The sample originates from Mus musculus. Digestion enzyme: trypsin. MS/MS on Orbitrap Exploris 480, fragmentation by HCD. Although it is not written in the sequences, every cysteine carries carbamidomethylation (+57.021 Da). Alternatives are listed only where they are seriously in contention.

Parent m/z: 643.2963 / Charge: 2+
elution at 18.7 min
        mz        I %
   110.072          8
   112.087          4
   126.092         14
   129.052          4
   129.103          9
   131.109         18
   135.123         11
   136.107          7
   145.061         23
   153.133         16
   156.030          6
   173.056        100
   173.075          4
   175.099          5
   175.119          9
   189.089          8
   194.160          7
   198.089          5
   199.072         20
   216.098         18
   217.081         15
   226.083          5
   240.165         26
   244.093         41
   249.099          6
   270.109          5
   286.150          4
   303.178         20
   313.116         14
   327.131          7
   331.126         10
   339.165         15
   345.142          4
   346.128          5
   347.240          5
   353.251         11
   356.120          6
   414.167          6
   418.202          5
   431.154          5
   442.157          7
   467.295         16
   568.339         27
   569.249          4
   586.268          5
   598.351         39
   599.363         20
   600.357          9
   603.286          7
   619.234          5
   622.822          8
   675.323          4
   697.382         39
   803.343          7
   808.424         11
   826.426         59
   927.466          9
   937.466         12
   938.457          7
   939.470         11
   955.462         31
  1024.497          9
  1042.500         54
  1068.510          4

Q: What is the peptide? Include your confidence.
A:
1) DGASEEETNLSK[Label:13C(6)] (very strong, 99%)

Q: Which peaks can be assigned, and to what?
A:
  135.123 y1-H2O+
  136.107 y1-NH3+
  145.061 a2+
  153.133 y1+
  173.056 b2+
  189.089 int(SE-CO)
  199.072 int(SE-H2O)
  216.098 a3+
  217.081 int(SE)
  226.083 b3-H2O+
  240.165 y2+
  244.093 b3+
  313.116 b4-H2O+
  327.131 int(ETN-H2O)
  331.126 b4+
  345.142 int(ETN)
  353.251 y3+
  442.157 b5-H2O+
  467.295 y4+
  568.339 y5+
  697.382 y6+
  826.426 y7+
  937.466 y8-H2O+
  955.462 y8+
  1024.497 y9-H2O+
  1042.500 y9+